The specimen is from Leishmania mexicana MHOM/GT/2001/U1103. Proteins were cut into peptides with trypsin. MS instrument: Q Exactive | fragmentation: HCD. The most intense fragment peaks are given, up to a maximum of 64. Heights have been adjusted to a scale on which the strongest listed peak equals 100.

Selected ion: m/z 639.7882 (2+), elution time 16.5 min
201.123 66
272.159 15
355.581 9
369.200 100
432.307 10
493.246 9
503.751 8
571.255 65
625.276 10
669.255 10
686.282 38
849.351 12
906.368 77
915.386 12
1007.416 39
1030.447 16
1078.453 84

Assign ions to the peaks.
201.12 is b_2; 272.16 is b_3; 369.20 is y_3; 571.26 is y_5; 669.26 is y_6-NH3; 686.28 is y_6; 849.35 is y_7; 906.37 is y_8; 1007.42 is y_9; 1078.45 is y_10

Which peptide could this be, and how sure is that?
TVATGYDSDGHR (secure)

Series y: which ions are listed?
y3, y5, y6, y7, y8, y9 and y10.

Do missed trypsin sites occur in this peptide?
Zero missed sites.

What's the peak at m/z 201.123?
m/z 201.123 corresponds to b_2, i.e. the first 2 residues (TV), charge 1+.

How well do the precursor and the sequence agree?
Against the calculated m/z of 639.7891, the error is -1.4 ppm.